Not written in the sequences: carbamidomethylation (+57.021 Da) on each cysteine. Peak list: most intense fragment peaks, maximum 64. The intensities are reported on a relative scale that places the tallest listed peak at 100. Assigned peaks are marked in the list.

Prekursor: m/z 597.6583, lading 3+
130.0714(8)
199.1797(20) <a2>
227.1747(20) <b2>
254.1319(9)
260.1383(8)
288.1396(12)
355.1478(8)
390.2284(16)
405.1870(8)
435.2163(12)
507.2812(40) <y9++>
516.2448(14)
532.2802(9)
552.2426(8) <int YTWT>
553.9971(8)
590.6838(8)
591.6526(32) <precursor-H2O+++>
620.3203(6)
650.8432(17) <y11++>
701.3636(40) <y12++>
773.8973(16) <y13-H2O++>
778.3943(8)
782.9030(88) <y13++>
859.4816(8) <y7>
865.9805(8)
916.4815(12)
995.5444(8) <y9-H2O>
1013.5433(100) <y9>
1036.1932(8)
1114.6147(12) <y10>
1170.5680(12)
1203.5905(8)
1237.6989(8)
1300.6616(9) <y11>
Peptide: ILYTWTPGTLLHYGR (90%)
Theoretical neutral mass: 1789.9515 Da
Bond coverage: 6 of 14
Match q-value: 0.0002
Taxon: Mus musculus
Observed mass: 1789.953 Da

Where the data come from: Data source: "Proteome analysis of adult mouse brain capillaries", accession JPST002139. The sample comes from Mus musculus. The sample: time: adult. Peptides were generated by digestion with trypsin. Instrument used: TripleTOF 5600.